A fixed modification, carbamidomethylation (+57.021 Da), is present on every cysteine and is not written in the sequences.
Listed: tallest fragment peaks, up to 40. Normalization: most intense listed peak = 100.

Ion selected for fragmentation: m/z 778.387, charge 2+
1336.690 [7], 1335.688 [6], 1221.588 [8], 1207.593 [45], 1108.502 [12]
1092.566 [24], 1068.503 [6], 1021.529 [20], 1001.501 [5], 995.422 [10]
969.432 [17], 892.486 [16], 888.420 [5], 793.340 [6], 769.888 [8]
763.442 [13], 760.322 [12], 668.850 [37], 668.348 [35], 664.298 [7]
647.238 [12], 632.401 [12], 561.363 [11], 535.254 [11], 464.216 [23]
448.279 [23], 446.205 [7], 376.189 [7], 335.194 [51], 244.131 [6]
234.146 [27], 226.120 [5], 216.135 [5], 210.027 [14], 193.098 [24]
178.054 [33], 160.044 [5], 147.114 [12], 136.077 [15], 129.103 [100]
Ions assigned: y1 = 147.114, y2 = 234.146, y3 = 335.194, y4 = 448.279, y5 = 561.363, y6 = 632.401, y7 = 763.442, y8 = 892.486, y9 = 1021.529, y10 = 1092.566, y11 = 1207.593, y12 = 1335.688, y12^2 = 668.348, b4 = 464.216, b5 = 535.254, b6 = 664.298, b7 = 793.340, b9 = 995.422, b10 = 1108.502, b11 = 1221.588, y1-18 = 129.103, y2-18 = 216.135, b4-18 = 446.205, a2 = 193.098, int(KD) = 244.131, imm(Y) = 136.077, y12^2+i = 668.850, y12+i = 1336.690
Best match: GYKDAEEMALITSK (confident)
Calculated monoisotopic mass: 1554.7600 Da | Share of listed intensity explained: 81% | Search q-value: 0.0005 | Species: Kuenenia stuttgartiensis | Precursor neutral mass: 1554.759 Da | Order not fixed by the main ion series: G1-Y2

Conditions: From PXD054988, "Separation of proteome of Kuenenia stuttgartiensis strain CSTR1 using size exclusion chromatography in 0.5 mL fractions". Species sampled: Candidatus Kuenenia stuttgartensis. Experimental condition: run type: fraction series; strain: CSTR1; material: cell extract; extract: size exclusion fraction F17 (0.5 mL); fraction: F17. The proteins were cleaved with trypsin. MS2 spectra: HCD, acquired on Orbitrap Fusion.